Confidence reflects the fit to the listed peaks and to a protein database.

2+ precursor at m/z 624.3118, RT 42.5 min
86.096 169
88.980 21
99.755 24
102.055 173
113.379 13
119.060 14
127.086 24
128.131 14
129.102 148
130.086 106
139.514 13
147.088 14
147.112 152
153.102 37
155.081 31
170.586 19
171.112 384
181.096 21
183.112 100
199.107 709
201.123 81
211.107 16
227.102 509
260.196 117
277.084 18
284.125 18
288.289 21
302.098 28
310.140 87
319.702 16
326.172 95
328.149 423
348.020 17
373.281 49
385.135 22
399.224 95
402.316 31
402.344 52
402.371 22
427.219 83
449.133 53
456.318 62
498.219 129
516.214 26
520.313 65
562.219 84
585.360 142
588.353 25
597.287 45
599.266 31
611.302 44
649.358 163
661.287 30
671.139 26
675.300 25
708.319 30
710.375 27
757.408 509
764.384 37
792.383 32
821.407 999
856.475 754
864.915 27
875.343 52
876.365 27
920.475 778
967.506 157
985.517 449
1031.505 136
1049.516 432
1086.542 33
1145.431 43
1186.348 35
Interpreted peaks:
- 86.096: Imm-L/I
- 102.055: Imm-E
- 129.102: y(1)-H2O
- 130.086: y(1)-NH3
- 147.112: y(1)
- 171.112: a(2)
- 181.096: b(2)-H2O
- 199.107: b(2)
- 227.102: internal PE
- 260.196: y(2)
- 277.084: internal EM(ox)
- 302.098: internal GDE
- 310.140: b(3)-H2O
- 326.172: internal PEV
- 328.149: b(3)
- 373.281: y(3)
- 399.224: a(4)
- 427.219: b(4)
- 449.133: internal GDEM(ox)
- 456.318: y(4)-CH4SO
- 498.219: internal PEVGD
- 520.313: y(4)
- 585.360: y(5)-CH4SO
- 599.266: b(6)
- 649.358: y(5)
- 757.408: y(7)-CH4SO
- 764.384: y(6)
- 821.407: y(7)
- 856.475: y(8)-CH4SO
- 875.343: b(8)
- 920.475: y(8)
- 985.517: y(9)-CH4SO
- 1031.505: y(9)-H2O
- 1049.516: y(9)
Candidate: TPEVGDEM(ox)LLK
Certainty: 0.99
Monoisotopic mass: 1246.6115 Da
Precursor mass error: -2.0 ppm
Matched intensity: 86%
Backbone bonds with an ion: 9 of 10
Protein: Uncharacterized protein (A0A3Q0KJH5)
Residues: 21-31
Organism: Schistosoma mansoni
Neutral mass: 1246.609 Da
Order taken from the database: T1-P2

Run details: This one is from Schistosoma mansoni. Reanalysis of shotgun proteomics data from dissected esophageal fragments of adult Schistosoma mansoni worms, aimed at characterising esophageal gland proteins (such as MEG proteins) as potential vaccine antigens. The original design compared esophageal fragments with the posterior male body as a reference proteome. Experimental condition: material: esophageal fragment of adult worm; time: adult, 45 days after mouse infection. The digest was prepared with trypsin. What were the spectra measured on? Q Exactive HF.